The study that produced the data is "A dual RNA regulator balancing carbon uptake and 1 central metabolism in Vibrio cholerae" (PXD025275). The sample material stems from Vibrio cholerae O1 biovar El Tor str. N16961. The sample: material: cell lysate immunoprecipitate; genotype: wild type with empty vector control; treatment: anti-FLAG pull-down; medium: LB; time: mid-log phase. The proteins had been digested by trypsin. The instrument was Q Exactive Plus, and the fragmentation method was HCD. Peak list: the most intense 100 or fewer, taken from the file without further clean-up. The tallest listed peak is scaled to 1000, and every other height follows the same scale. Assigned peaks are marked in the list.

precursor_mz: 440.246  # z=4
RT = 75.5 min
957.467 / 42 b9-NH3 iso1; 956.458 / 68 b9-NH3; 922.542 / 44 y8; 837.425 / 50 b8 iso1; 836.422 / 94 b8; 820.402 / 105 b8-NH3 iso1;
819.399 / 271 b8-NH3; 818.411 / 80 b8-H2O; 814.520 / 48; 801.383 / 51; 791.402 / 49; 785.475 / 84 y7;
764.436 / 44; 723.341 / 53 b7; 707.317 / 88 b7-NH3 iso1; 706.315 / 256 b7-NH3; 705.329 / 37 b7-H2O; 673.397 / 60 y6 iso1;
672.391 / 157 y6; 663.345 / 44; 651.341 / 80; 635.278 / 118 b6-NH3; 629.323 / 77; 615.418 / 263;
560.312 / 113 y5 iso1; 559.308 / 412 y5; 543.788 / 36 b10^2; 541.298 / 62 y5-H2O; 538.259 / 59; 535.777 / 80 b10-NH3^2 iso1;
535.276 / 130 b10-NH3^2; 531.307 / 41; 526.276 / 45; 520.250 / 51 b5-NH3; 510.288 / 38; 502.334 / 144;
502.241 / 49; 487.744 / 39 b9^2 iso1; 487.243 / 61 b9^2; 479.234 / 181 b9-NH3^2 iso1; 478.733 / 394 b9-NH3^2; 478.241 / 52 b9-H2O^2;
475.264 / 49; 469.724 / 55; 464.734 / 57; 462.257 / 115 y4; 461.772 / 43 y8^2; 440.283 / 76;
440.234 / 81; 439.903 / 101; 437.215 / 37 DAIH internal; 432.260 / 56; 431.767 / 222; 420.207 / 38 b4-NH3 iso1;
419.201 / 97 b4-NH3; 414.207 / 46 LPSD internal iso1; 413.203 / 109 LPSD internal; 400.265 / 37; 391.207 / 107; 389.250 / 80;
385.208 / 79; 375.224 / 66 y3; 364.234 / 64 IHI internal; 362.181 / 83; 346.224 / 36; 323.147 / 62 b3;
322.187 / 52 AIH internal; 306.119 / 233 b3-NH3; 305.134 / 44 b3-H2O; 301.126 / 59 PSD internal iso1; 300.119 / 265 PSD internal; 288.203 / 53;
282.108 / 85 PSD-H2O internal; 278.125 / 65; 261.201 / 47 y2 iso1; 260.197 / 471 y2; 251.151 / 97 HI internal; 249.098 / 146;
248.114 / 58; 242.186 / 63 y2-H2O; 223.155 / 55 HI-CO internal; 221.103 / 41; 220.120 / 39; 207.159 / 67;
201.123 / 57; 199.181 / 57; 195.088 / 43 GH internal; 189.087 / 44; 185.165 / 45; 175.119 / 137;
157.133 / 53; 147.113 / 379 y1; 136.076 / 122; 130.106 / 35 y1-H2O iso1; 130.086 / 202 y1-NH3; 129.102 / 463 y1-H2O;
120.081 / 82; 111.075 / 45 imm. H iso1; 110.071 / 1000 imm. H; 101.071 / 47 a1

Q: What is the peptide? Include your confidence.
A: QGHITDAIHILPSDIK
Chance of being right: 98%